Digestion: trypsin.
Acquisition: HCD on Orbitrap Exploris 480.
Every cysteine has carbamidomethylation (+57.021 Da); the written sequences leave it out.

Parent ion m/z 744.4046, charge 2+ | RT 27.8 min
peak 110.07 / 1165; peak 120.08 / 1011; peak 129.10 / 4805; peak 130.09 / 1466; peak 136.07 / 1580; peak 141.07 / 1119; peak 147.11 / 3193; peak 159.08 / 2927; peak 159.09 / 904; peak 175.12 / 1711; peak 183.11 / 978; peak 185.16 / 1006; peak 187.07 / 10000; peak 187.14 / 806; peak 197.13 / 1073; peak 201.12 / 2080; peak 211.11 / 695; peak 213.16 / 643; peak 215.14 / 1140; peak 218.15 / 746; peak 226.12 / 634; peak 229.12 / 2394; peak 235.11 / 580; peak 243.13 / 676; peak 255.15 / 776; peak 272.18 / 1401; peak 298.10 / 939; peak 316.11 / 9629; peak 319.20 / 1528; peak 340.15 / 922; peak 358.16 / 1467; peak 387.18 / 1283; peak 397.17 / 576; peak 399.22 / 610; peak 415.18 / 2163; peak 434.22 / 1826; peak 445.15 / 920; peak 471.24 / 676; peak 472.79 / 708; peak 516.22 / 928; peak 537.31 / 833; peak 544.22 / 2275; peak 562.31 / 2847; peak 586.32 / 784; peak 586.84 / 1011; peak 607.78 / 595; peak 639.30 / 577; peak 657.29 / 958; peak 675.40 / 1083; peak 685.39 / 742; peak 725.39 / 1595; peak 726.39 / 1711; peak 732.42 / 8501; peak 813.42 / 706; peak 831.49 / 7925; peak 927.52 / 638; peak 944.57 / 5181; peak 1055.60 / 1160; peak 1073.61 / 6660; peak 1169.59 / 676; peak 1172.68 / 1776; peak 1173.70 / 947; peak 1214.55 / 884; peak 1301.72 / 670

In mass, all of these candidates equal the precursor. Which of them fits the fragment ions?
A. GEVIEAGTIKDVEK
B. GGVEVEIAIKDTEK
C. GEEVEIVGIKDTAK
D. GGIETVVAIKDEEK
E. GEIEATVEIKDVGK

It's C: GEEVEIVGIKDTAK. Matching the b and y ions to the spectrum gives 4 for A, 1 for B, 20 for C, 1 for D and 3 for E.

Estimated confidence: 99%
Assignments:
129.10 → y1-18
130.09 → y1-17
147.11 → y1
159.08 → a2
185.16 → internal IV-28
187.07 → b2
201.12 → y2-17
211.11 → internal EV-18
213.16 → internal IV
215.14 → internal EI-28
218.15 → y2
229.12 → internal EV
243.13 → internal EI
298.10 → b3-18
316.11 → b3
319.20 → y3
340.15 → internal EEV-18
358.16 → internal EEV
387.18 → a4
397.17 → b4-18
399.22 → internal EIVG
415.18 → b4
434.22 → y4
471.24 → internal EVEI
472.79 → y9^2
516.22 → a5
537.31 → y10^2
544.22 → b5
562.31 → y5
586.84 → y11^2
639.30 → b6-18
675.40 → y6
732.42 → y7
831.49 → y8
944.57 → y9
1055.60 → y10-18
1073.61 → y10
1169.59 → b11
1172.68 → y11
1301.72 → y12